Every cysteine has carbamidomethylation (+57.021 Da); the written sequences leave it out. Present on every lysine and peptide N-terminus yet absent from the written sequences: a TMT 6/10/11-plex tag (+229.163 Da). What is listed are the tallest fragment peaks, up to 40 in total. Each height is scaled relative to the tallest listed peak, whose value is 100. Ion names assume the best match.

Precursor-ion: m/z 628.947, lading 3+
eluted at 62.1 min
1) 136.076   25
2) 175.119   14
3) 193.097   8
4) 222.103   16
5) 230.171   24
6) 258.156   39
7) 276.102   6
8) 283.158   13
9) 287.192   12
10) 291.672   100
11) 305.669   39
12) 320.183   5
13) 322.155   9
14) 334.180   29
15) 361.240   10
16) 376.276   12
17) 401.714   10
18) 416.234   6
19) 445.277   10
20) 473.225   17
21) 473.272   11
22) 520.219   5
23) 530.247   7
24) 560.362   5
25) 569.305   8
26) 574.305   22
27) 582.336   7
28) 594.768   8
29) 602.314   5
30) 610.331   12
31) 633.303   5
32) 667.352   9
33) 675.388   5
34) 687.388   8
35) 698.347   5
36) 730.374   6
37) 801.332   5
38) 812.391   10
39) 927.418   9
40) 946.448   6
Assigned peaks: 136.076 (immonium Y), 175.119 (y1), 230.171 (cleaved tag), 258.156 (y2-CH4SO), 287.192 (b1), 305.669 (b3(2+)), 322.155 (y2), 334.180 (b4(2+)), 445.277 (a2), 473.225 (b6(2+)), 473.272 (b2), 520.219 (y4-CH4SO), 530.247 (b7(2+)), 582.336 (a3), 594.768 (b8(2+)), 610.331 (b3), 633.303 (y5-CH4SO), 667.352 (b4)
Proposed peptide: GWHGYDNELM(ox)DM(ox)R [99%]
PTMs: oxidation on M10 and oxidation on M12
Chemical formula: C77[13C]4H118N21[15N]O26S2
Taxon: Mus musculus
Stretches of unproven order: Y5-D6, L9-D11

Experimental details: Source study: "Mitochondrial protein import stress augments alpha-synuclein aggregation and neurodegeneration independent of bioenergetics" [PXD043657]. The biological source of the sample is Mus musculus. Sample conditions: material: spinal cord, Triton X-100 insoluble fraction; extract: 0.5% Triton X-100 insoluble fraction. The enzyme used for digestion was trypsin. Which instrument? Orbitrap Fusion Lumos.